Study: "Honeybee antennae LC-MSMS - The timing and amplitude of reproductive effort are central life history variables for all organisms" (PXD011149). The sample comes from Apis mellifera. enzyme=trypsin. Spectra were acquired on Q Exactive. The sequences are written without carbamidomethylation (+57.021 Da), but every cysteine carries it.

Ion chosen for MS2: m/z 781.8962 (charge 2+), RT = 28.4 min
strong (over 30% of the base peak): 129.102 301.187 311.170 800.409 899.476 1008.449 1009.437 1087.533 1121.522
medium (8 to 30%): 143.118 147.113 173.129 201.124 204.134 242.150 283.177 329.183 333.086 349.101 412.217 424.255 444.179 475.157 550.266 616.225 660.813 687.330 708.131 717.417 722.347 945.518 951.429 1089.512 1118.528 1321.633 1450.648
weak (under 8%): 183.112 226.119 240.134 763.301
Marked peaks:
129.102	y1-H2O
147.113	y1
201.124	y2-NH3
242.150	b3
301.187	a4
311.170	b4-H2O
329.183	b4
424.255	b5-H2O
550.266	y5
722.347	y7
951.429	y10
1008.449	y11
1121.522	y12
1321.633	y14
Shortlist:
* GAISIIGGGDTATCAAK, probability 99%
Monoisotopic mass: 1561.7770 Da | Mass error: +0.5 ppm | Matched intensity: 56% | Cleavages seen: 8 of 16 | From protein: Phosphoglycerate kinase (411576, A0A7M7R8E3) | Protein's organism: Apis mellifera | Observed mass: 1561.778 Da | Order not shown by the fragments: G1-I3, G8-D10, T11-A12, T13-A16